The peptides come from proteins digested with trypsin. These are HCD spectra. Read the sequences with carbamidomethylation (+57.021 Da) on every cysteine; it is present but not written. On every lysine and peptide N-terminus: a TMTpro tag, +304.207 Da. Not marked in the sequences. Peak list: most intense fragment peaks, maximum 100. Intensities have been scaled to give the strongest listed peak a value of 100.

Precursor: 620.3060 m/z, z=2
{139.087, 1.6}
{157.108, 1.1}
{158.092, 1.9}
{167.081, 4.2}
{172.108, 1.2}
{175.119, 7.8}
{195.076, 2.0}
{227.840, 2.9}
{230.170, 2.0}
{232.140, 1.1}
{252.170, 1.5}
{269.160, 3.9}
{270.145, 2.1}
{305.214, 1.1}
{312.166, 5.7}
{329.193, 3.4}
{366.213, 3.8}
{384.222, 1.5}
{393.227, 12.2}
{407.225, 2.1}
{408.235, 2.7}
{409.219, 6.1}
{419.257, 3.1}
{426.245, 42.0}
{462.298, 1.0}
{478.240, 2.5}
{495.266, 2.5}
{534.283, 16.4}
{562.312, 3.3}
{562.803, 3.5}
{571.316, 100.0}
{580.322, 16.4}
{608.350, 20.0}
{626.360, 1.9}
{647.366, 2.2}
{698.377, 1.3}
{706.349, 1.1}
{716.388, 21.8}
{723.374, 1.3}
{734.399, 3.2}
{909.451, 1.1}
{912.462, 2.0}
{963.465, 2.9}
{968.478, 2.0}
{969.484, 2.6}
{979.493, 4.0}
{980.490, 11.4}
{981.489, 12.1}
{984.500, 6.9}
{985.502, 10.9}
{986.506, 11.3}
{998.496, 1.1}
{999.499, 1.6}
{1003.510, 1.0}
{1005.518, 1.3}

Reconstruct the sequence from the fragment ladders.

Precursor m/z = 620.3060, charge = 2+, neutral mass = 1238.597 Da.

From the C-terminus, the y series, with water plus one proton (19.018) as its origin:
y1 175.119: +156.101 = R
y2 232.140: +57.021 = G
y3 329.193: +97.053 = P
y4 426.245: +97.052 = P
From the last y ion to the whole peptide (MH+): 813.36 = residues left unassigned

b series | from N-terminus | start H+ (1.007):
b1 419.257: +418.250 = N with the terminal +304.21
b2 534.283: +115.026 = D
b3 647.366: +113.083 = L/I

From b 647.366, y 426.245 and the neutral mass: 167.00 = S(+79.97)

Spectrum assigned to NDIS(+79.97)PPGR (calc. 1238.598 Da). Caveat: nothing in these steps tells L from I.

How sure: 99%
Peak annotations: y1-H2O 157.108, y1-NH3 158.092, y1 175.119, y2 232.140, intact tag 305.214, y3-NH3 312.166, y3 329.193, y4-H2O 408.235, y4-NH3 409.219, b1 419.257, y4 426.245, y5-H3PO4 495.266, b2 534.283, prec-H3PO4²⁺ 571.316, y6-H3PO4 608.350, b3 647.366, b4-H3PO4 716.388, y7-H3PO4 723.374